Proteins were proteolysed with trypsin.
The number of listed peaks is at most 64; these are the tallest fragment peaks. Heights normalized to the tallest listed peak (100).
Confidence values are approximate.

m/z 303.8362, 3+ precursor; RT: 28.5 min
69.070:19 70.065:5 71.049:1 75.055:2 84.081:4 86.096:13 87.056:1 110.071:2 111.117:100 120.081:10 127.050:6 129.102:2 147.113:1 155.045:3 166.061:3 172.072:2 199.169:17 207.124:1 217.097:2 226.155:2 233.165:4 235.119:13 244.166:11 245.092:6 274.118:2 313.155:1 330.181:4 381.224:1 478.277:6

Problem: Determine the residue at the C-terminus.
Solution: K = lysine.

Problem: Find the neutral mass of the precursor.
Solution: 908.487 Da, where the mass equals 3 times (m/z − 1.00728).

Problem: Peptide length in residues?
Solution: Length: 8 residues.

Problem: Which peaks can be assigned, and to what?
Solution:
70.065  P immonium
84.081  K-NH3 immonium
86.096  L/I immonium
87.056  N immonium
110.071  H immonium
120.081  F immonium
129.102  y1-H2O
147.113  y1
155.045  b2-NH3
172.072  b2
226.155  y2-H2O
244.166  y2
381.224  y3
478.277  y4

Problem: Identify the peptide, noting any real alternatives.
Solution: GNFIPHPK (99%)